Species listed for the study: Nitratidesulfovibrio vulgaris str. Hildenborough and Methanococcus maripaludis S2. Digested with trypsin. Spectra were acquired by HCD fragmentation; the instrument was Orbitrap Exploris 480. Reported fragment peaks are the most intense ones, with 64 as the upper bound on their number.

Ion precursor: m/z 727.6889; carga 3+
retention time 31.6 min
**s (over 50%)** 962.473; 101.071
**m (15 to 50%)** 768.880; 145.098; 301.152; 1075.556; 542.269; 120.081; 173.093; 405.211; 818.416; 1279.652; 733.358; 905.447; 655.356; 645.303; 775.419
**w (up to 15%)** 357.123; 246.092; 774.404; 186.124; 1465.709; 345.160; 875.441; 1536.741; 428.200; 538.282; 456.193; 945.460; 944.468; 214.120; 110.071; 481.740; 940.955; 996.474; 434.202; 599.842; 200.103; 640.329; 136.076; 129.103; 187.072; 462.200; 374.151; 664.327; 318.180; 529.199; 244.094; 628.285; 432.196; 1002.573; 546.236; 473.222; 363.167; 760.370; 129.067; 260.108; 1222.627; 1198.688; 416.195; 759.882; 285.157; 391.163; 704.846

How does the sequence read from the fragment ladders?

The neutral mass calculated from the precursor m/z 727.6889 and charge 3+ is 2180.045 Da.

The y-ion series, read from the C-terminus, with a start of 19.018 (water plus a proton):
y? 318.180: +299.162 = a gap consistent with L/I + W
y? 405.211: +87.031 = S
y? 542.269: +137.058 = H
y? 655.356: +113.087 = L/I
y? 818.416: +163.060 = Y
y? 905.447: +87.031 = S
y? 962.473: +57.026 = G
y? 1075.556: +113.083 = L/I
y? 1222.627: +147.071 = F
y? 1279.652: +57.025 = G
y? 1465.709: +186.057 = a gap consistent with A + D, or E + G
y? 1536.741: +71.032 = A
Mass difference, last y ion to MH+: 644.31 = an unassigned stretch

b ladder, starting at 1.007 for a proton, read from the N-terminus:
b2 173.093: +172.086 = a gap consistent with A + T
b3 301.152: +128.059 = Q
b4 432.196: +131.044 = M
b5 546.236: +114.040 = N
b6 645.303: +99.067 = V

What the steps support is [gap 172.086]QMNVA[gap 186.057]GFLGSYLHS[gap 299.162]; they leave the rest open. I and L are not distinguished.

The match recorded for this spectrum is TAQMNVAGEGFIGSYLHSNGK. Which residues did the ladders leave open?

Gap 172.086 -> TA (172.085)
Gap 186.057 -> GE (186.064)
Gap 299.162 -> NGK (299.159)
Its calculated mass is 2180.032 Da, and the precursor gives 2180.045.

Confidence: 99%
Peaks accounted for: 101.071 = imm. Q | 110.071 = imm. H | 120.081 = imm. F | 129.067 = int. AG | 129.103 = y1-H2O | 136.076 = imm. Y | 145.098 = a2 | 173.093 = b2 | 186.124 = y2-H2O | 187.072 = int. GE | 200.103 = int. AQ | 214.120 = int. NV | 244.094 = int. GEG | 246.092 = int. MN | 260.108 = int. QM | 285.157 = int. NVA | 301.152 = b3 | 318.180 = y3 | 345.160 = int. MNV | 374.151 = int. QMN | 391.163 = int. GEGF | 405.211 = y4 | 416.195 = int. MNVA | 432.196 = b4 | 473.222 = y9-NH3 2+ | 481.740 = y9 2+ | 538.282 = y10 2+ | 542.269 = y5 | 546.236 = b5 | 628.285 = b6-NH3 | 640.329 = y12 2+ | 645.303 = b6 | 655.356 = y6 | 704.846 = y13 2+ | 733.358 = y14 2+ | 759.882 = y15-H2O 2+ | 760.370 = y15-NH3 2+ | 768.880 = y15 2+ | 818.416 = y7 | 875.441 = y17 2+ | 905.447 = y8 | 940.955 = y18 2+ | 944.468 = y9-H2O | 962.473 = y9 | 996.474 = y19-NH3 2+ | 1075.556 = y10 | 1222.627 = y11 | 1279.652 = y12 | 1465.709 = y14 | 1536.741 = y15